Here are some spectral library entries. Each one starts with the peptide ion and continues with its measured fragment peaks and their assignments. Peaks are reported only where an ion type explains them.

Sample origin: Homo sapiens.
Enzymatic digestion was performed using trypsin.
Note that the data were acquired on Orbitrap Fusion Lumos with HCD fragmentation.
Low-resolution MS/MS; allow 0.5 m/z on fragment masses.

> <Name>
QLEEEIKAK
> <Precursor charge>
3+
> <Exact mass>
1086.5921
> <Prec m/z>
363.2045
          MZ  INTENSITY %   assignment
--------------------------------------
      129.12          100       y1-H2O
      147.10           22           y1
      197.15           78        y5^3+
      200.13           15       y2-H2O
      218.08           44           y2
      224.11           22       b2-H2O
      230.47           10        y4^2+
      285.80           15    y5-H2O^2+
      328.24           13       y3-H2O
      346.16           42           y3
      350.12            9    y6-H2O^2+
      353.08           16       b3-H2O
      357.31            9  prec-H2O^3+
      414.82           29    y7-H2O^2+
      442.23            4       y4-NH3
      459.26           33           y4
      460.30            9      y4 iso1
      482.21           22       b4-H2O
      483.24            8  b4-H2O iso1
      570.27            6       y5-H2O
      588.35            9           y5
      700.32            4       y6-NH3
      717.35            9           y6
      718.28            4      y6 iso1
      846.39            4           y7
Chance of being right: 90%

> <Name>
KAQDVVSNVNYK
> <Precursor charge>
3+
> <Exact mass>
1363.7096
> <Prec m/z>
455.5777
          MZ  INTENSITY %   assignment
--------------------------------------
      136.06           16   immonium Y
      147.17           15           y1
      200.11           10           b2
      310.19           29           y2
      328.20           19           b3
      407.18           25       y3-NH3
      424.23           37           y3
      443.20           70           b4
      444.17           19      b4 iso1
      523.23           25           y4
      542.29          100           b5
      543.21           30      b5 iso1
      583.33           33       y10^2+
      637.23           24           y5
      641.33           13           b6
      724.30           83           y6
      725.26           40      y6 iso1
      823.40           13           y7
Chance of being right: 99%

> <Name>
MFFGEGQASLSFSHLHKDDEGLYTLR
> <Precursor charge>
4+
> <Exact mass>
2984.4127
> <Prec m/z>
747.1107
          MZ  INTENSITY %   assignment
--------------------------------------
      175.19            6           y1
      251.12          100           a2
      279.14           38           b2
      552.25            8           y4
      640.17            6       y16^3+
      677.62            7       y17^3+
      722.42           10           y6
      730.55           19 y12^2+ or y19^3+
      792.34           19       y21^3+
      798.76            9       y13^2+
      835.35            6       y22^3+
      842.58           21       y14^2+
      851.39           14           y7
      854.29           32       y23^3+
      903.29           32       y24^3+
      916.09           21       y15^2+
      959.71           65       y16^2+
      966.43           10           y8
     1015.92           21       y17^2+
     1059.73           78       y18^2+
     1081.38           17           y9
     1082.47            8      y9 iso1
     1095.22           90       y19^2+
     1159.19            7       y20^2+
     1187.76           35       y21^2+
     1209.52           15          y10
     1210.53            8     y10 iso1
     1280.69           15       y23^2+
     1346.58           20          y11
     1347.59           13     y11 iso1
Chance of being right: 99%

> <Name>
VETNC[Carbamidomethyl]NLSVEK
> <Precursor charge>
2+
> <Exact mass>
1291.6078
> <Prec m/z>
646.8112
          MZ  INTENSITY %   assignment
--------------------------------------
      129.11           78       y1-H2O
      147.13           41           y1
      201.16           91           a2
      229.13           70           b2
      258.15           18       y2-H2O
      276.13           26           y2
      330.20           11           b3
      375.24           18           y3
      444.25           12 b4 or y4-H2O
      462.23           43           y4
      532.78           14        y9^2+
      575.35           28           y5
      604.24           40           b5
      605.27           11      b5 iso1
      689.28           37           y6
      690.26           18      y6 iso1
      849.31           42           y7
      850.30           22      y7 iso1
      963.40           40           y8
      964.36           21      y8 iso1
     1064.37          100           y9
     1065.43           64      y9 iso1
     1146.48           11          b10
     1193.46           18          y10
Chance of being right: 99%

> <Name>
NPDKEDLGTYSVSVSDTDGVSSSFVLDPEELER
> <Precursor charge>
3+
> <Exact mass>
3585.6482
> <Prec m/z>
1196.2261
          MZ  INTENSITY %   assignment
--------------------------------------
      175.17            6           y1
      304.14            6           y2
      417.27            6           y3
      546.27            7           y4
      584.30            4           b5
      699.26            7           b6
      755.36            5       y6-NH3
      772.33          100           y6
      773.31           54      y6 iso1
      812.38            8           b7
      813.37            5      b7 iso1
      887.36           26           y7
      888.35           17      y7 iso1
      970.44            6           b9
      971.39            4      b9 iso1
     1000.44           31           y8
     1001.43           21      y8 iso1
     1099.53           21           y9
     1100.49           17      y9 iso1
     1133.47           10          b10
     1220.48            4          b11
     1221.40            4     b11 iso1
     1246.55           15          y10
     1301.51            5      b12-H2O
     1302.54            6      b12-NH3
     1319.53           10          b12
     1320.50            8     b12 iso1
     1333.57           14          y11
     1334.60           13     y11 iso1
     1420.63           12          y12
     1488.62            4      b14-NH3
     1489.61            4      y13-H2O
     1505.61            5          b14
     1506.63            5     b14 iso1
     1507.61           35          y13
     1508.59           39     y13 iso1
     1663.69            5          y15
     1664.69            6     y15 iso1
Chance of being right: 99%

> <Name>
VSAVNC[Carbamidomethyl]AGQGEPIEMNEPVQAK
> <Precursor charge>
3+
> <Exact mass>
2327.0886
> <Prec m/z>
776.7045
          MZ  INTENSITY %   assignment
--------------------------------------
      169.11           13       b2-H2O
      187.07           19           b2
      218.13           23           y2
      240.04           31       b3-H2O
      258.07           17           b3
      329.19           35 a4 or y3-NH3
      346.16           30           y3
      357.17           20           b4
      471.16           19           b5
      542.28          100           y5
      543.23           33      y5 iso1
      586.19           12       b12^2+
      603.21           13           a6
      628.44           58       y11^2+
      631.30           13           b6
      653.26           14       y6-H2O
      671.28           20           y6
      702.28           13           b7
      785.34           46           y7
      786.29           18      y7 iso1
      887.25           18           b9
      899.33           10       y8-NH3
      916.35           50           y8
      917.38           33      y8 iso1
      944.40           16          b10
     1045.44           97           y9
     1046.45           52      y9 iso1
     1056.39           16 b20^2+ or b11-NH3
     1073.43           42          b11
     1074.45           18     b11 iso1
     1158.44           21          y10
     1159.48           14     y10 iso1
     1238.53           14      y11-NH3
     1255.56           72          y11
     1256.55           60     y11 iso1
Chance of being right: 99%